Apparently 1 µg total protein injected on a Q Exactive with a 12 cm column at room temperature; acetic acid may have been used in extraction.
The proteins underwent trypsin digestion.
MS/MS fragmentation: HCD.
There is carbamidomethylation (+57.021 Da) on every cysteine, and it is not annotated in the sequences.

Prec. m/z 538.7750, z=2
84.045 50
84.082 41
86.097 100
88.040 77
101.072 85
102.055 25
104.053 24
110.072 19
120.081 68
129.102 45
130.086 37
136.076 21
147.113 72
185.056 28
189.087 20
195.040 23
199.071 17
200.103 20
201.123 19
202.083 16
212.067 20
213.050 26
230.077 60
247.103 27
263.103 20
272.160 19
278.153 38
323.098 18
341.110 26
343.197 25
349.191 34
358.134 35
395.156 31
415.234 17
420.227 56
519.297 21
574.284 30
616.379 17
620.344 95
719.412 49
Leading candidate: DNQVTVAAMK, 99%
Mods: none | Formula: C44H77N13O16S | Precursor mass error: +2.1 ppm | Share of listed intensity explained: 67% | Bonds covered: 8 of 9 | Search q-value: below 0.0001 | Order taken from the database: D1-N2
Fragment annotation:
84.045 50 imm Q-NH3
84.082 41 imm K-NH3
86.097 100 ?
88.040 77 a1
101.072 85 imm Q
102.055 25 ?
104.053 24 imm M
110.072 19 ?
120.081 68 ?
129.102 45 y1-H2O
130.086 37 y1-NH3
136.076 21 ?
147.113 72 y1
185.056 28 ?
189.087 20 ?
195.040 23 ?
199.071 17 ?
200.103 20 ?
201.123 19 internal VT
202.083 16 a2
212.067 20 b2-H2O
213.050 26 b2-NH3
230.077 60 b2
247.103 27 ?
263.103 20 ?
272.160 19 internal TVA
278.153 38 y2
323.098 18 ?
341.110 26 b3-NH3
343.197 25 internal TVAA
349.191 34 y3
358.134 35 b3
395.156 31 ?
415.234 17 y8-H2O²⁺
420.227 56 y4
519.297 21 y5
574.284 30 ?
616.379 17 ?
620.344 95 y6
719.412 49 y7